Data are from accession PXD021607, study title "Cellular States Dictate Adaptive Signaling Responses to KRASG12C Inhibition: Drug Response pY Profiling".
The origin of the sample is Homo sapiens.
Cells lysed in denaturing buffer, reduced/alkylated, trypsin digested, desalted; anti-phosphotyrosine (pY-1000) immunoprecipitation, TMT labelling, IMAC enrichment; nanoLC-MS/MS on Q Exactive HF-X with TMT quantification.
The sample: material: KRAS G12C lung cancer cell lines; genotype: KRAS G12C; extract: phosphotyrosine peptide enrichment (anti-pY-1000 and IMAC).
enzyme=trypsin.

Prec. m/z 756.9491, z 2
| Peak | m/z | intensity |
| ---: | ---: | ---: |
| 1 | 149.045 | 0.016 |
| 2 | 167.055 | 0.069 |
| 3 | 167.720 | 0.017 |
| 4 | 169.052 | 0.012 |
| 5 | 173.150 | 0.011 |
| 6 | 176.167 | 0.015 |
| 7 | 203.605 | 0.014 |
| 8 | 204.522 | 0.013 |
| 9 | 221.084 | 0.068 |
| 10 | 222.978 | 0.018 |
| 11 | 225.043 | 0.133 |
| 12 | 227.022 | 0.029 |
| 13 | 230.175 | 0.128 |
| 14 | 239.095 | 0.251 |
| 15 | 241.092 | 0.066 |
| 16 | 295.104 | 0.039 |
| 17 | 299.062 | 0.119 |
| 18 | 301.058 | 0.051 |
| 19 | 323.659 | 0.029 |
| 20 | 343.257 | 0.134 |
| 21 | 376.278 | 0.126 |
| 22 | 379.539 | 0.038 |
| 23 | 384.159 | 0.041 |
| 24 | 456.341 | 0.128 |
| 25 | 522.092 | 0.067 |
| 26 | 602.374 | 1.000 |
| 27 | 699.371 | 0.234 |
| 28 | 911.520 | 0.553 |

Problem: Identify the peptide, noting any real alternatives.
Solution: {"[+229.1629]-LIY[+79.9663]LVPEK[+229.1629]": 0.95}

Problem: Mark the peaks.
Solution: 343.257 is b1, 376.278 is y1, 456.341 is b2, 602.374 is y3, 699.371 is b3, 911.520 is b5

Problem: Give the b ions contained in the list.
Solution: b1, b2, b3 and b5.